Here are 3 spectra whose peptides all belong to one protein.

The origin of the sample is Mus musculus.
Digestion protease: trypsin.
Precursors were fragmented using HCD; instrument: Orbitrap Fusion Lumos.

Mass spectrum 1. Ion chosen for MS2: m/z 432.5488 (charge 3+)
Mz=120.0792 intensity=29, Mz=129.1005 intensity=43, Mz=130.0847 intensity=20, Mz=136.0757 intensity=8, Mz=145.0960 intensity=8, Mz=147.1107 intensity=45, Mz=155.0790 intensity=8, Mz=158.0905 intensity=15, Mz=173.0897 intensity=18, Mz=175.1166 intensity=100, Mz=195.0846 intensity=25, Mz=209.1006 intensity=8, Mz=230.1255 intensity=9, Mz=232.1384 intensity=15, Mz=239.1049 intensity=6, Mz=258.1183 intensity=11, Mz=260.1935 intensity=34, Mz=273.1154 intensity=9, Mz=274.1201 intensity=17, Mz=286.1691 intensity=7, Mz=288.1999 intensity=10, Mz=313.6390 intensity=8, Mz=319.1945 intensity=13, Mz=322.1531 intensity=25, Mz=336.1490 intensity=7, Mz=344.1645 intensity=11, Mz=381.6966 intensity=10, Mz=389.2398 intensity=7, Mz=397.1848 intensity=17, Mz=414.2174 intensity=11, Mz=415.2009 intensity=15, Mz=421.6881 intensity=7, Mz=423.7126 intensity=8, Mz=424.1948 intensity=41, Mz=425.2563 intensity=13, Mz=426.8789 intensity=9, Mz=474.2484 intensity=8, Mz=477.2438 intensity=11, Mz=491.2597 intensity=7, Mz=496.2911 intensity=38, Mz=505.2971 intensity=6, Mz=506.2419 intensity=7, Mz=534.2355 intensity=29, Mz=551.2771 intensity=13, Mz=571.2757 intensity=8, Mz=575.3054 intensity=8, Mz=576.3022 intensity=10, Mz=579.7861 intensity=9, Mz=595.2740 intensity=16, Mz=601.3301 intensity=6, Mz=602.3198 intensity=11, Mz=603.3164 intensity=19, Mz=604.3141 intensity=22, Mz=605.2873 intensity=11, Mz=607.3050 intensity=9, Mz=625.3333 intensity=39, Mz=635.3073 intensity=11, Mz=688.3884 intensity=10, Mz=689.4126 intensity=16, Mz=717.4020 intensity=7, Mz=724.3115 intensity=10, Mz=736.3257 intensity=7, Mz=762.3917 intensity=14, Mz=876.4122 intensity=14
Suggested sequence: HGPQNHEAHLR (prob. 99%)
Interpreted peaks: 158.0905: y1-NH3 | 175.1166: y1 | 195.0846: b2 | 288.1999: y2 | 336.1490: b6²⁺ | 381.6966: y6²⁺ | 425.2563: y3 | 496.2911: y4 | 506.2419: a5 | 534.2355: b5 | 551.2771: y9²⁺ | 571.2757: y10-NH3²⁺ | 579.7861: y10²⁺ | 625.3333: y5 | 762.3917: y6

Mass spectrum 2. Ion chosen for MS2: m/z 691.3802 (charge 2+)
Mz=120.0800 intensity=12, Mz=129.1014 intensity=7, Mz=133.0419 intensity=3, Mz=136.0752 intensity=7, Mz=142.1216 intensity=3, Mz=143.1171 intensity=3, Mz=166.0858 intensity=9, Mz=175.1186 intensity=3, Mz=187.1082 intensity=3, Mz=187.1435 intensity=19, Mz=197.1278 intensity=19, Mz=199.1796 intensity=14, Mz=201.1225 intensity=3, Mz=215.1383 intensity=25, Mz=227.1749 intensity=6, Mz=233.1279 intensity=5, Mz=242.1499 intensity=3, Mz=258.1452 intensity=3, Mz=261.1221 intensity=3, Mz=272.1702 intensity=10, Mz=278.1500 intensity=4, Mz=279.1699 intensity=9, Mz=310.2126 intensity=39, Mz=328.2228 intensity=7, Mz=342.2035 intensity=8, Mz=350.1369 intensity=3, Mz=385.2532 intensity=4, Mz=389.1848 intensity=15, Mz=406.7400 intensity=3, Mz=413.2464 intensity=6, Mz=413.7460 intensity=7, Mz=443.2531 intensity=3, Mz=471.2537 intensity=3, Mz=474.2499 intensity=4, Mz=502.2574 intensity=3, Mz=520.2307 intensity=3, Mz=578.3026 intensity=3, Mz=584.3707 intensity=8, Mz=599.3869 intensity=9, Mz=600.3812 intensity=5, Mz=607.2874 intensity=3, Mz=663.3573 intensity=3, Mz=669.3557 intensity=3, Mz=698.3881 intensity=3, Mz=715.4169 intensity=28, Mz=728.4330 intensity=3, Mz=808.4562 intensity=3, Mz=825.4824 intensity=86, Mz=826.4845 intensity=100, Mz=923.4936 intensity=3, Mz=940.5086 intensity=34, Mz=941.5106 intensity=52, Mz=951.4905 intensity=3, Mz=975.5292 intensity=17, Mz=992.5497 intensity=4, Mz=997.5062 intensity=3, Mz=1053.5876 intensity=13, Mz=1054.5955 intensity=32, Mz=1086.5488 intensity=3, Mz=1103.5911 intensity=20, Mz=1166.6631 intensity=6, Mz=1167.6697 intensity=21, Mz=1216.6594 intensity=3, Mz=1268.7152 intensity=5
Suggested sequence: KLTLQMPYQLF (prob. 99%)
Interpreted peaks: 120.0800: immonium F | 136.0752: immonium Y | 166.0858: y1 | 279.1699: y2 | 406.7400: b7²⁺ | 584.3707: b5 | 698.3881: b6-NH3 | 715.4169: b6 | 975.5292: b8 | 1103.5911: b9 | 1216.6594: b10

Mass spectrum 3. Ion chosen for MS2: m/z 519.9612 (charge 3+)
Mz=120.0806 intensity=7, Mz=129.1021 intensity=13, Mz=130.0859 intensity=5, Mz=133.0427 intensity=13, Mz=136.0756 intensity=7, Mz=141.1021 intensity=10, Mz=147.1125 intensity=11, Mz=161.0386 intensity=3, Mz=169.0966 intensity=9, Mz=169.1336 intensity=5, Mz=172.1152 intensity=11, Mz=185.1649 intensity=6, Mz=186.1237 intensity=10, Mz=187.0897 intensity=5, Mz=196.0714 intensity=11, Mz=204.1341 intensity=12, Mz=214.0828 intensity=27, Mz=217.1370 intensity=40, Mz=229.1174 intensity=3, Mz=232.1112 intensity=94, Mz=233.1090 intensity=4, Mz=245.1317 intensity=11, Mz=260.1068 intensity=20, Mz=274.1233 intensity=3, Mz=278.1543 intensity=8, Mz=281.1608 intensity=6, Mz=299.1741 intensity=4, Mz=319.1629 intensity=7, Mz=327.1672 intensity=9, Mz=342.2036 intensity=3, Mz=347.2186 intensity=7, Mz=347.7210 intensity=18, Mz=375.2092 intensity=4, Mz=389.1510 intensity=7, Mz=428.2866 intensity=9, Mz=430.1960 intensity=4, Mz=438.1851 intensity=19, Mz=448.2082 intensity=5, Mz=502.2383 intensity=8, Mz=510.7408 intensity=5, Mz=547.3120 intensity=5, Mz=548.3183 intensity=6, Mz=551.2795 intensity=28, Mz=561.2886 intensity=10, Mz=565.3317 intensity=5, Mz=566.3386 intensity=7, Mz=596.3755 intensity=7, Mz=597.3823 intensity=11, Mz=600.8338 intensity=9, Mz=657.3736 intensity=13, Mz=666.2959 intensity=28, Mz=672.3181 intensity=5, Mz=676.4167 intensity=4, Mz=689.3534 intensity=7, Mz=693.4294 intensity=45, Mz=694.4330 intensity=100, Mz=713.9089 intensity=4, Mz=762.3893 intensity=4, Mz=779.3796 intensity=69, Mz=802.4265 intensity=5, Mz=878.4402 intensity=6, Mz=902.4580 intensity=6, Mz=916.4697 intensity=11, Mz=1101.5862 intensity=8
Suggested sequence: MLLVK[+57.0215]NIQLEDGK (prob. 90%)
Interpreted peaks: 129.1021: y1-H2O | 130.0859: y1-NH3 | 147.1125: y1 | 186.1237: y2-H2O | 204.1341: y2 | 217.1370: a2 | 245.1317: b2 | 319.1629: y3 | 430.1960: y4-H2O | 448.2082: y4 | 561.2886: y5 | 600.8338: y10²⁺ | 657.3736: y11²⁺ | 672.3181: y6-NH3 | 689.3534: y6 | 713.9089: y12²⁺ | 802.4265: y7 | 916.4697: y8 | 1101.5862: y9

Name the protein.
Cytosolic 10-formyltetrahydrofolate dehydrogenase (Aldh1l1, Q8R0Y6).

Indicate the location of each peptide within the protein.
MLLVKNIQLEDGK (286-298), KLTLQMPYQLF (415-425), HGPQNHEAHLR (746-756).

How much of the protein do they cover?
Sequence coverage: 35/902 residues, 4%.